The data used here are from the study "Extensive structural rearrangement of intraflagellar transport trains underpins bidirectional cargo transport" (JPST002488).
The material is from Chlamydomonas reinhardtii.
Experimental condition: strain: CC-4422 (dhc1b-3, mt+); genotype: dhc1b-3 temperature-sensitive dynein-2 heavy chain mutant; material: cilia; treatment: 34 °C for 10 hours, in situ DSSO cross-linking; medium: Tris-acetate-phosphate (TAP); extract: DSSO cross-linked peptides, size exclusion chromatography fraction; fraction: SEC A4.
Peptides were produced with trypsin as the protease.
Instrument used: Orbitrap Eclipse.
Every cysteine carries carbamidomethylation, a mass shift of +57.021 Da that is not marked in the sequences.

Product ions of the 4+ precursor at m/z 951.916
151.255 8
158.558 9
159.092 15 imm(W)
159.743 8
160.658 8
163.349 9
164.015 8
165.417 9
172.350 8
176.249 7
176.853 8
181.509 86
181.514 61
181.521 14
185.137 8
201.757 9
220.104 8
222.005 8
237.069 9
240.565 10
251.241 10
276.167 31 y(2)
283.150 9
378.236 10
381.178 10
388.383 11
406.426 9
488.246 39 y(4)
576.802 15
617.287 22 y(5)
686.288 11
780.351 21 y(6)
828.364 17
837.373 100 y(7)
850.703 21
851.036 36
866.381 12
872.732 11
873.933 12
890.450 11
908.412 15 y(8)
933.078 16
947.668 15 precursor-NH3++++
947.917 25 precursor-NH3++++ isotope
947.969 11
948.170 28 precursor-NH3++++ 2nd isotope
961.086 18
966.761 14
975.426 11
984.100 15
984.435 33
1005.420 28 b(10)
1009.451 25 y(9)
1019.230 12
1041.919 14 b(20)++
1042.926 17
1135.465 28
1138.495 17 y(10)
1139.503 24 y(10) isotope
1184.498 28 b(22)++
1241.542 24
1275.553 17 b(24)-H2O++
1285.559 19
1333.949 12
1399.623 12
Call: YGAACGRPGDPEEGHPGDVCWVLSVETAGYEPDTR [strong, 90%]
Chemical formula: C162H238N46O57S2
Matched intensity: 38%
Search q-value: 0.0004
Source protein: Uncharacterized protein (CHLRE_02g095125v5, A0A2K3E1T9)
Organism: Chlamydomonas reinhardtii